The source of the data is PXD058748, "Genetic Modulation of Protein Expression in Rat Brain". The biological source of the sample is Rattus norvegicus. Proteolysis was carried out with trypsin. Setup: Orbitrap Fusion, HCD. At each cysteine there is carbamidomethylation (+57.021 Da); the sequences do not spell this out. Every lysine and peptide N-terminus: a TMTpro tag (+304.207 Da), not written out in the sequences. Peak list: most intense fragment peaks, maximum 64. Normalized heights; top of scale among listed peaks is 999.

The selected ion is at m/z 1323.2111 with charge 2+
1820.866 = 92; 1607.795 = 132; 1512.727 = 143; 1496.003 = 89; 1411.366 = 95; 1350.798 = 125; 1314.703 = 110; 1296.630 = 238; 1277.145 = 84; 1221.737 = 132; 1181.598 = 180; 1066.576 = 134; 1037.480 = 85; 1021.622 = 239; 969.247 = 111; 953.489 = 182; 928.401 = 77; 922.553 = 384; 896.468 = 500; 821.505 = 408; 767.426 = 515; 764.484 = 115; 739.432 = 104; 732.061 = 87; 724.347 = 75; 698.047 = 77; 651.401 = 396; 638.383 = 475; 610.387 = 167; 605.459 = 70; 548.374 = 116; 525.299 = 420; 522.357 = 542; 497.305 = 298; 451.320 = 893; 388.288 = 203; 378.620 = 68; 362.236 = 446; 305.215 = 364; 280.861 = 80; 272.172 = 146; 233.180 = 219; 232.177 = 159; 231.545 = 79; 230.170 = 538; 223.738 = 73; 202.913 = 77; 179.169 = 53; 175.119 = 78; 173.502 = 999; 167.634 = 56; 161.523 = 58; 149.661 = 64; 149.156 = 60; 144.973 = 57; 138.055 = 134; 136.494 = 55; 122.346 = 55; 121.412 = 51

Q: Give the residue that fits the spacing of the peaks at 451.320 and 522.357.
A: The match is alanine (A): gap 71.037, residue mass 71.037.

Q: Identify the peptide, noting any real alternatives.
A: GYLEEGLDDQSIVTGLEAK [99%]

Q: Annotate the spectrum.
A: y1 +K 451.320; y2 +A 522.357; y3 +E 651.401; y4 +L 764.484; y5 +G 821.505; y6 +T 922.553; y7 +V 1021.622; y9 +SI 1221.737; b1 +G 362.236; b2 +Y 525.299; b3 +L 638.383; b4 +E 767.426; b5 +E 896.468; b6 +G 953.489; b7 +L 1066.576; b8 +D 1181.598; b9 +D 1296.630; a2 497.305; a3 610.387; a4 739.432; parent-17^2 1314.703; tag ion 305.215

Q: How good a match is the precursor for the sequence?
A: With a calculated m/z of 1323.2119, the error comes to -0.6 ppm.